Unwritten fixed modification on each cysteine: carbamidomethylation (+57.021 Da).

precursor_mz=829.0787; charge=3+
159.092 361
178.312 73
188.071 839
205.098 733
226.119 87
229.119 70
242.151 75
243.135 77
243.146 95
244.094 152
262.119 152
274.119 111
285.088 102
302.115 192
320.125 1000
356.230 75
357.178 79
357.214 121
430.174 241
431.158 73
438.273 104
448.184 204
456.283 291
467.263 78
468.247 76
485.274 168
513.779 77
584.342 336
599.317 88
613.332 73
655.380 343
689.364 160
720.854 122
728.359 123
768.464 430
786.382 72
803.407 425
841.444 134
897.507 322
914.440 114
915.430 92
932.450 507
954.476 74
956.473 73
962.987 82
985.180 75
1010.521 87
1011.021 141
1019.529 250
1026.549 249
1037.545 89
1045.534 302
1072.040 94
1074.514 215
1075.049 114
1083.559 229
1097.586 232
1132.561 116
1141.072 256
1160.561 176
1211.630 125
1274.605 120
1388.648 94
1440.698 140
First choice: LDKVQALEEANNDLENKIQDW
Confidence in the match: almost certain
Monoisotopic mass: 2484.2132 Da; Precursor error: +0.4 ppm; Bonds covered: 19 of 20; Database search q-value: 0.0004; Precursor neutral mass: 2484.214 Da; Order not fixed by the main ion series: L1-D2
Annotated peaks:
imm(W) 159.092
y1 205.098
b2 229.119
internal IQ 242.151
internal LE 243.135
internal NK 243.146
internal EN 244.094
y2-H2O 302.115
y2 320.125
internal KVQ 356.230
internal LEN 357.178
b3 357.214
y3-H2O 430.174
y3-NH3 431.158
b4-H2O 438.273
y3 448.184
b4 456.283
internal LENK 485.274
b9²⁺ 513.779
b5 584.342
b6 655.380
y5 689.364
b13²⁺ 720.854
b7 768.464
y6-NH3 786.382
y6 803.407
b8 897.507
y7-H2O 914.440
y7-NH3 915.430
y7 932.450
b17-NH3²⁺ 954.476
b17²⁺ 962.987
b18-H2O²⁺ 1010.521
b18-NH3²⁺ 1011.021
b18²⁺ 1019.529
b9 1026.549
y8 1045.534
b19-NH3²⁺ 1075.049
b19²⁺ 1083.559
b10 1097.586
b20-NH3²⁺ 1132.561
b20²⁺ 1141.072
y9 1160.561
b11 1211.630
y10 1274.605
y11 1388.648
b13 1440.698

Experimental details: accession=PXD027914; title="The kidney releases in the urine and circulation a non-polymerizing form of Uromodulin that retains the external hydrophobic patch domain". In terms of species, the sample is from Homo sapiens. Sample details: method: Orbitrap Fusion Lumos, chymotrypsin digest, EThcD. Proteins were proteolysed with chymotrypsin. The technique used to fragment the peptides was HCD.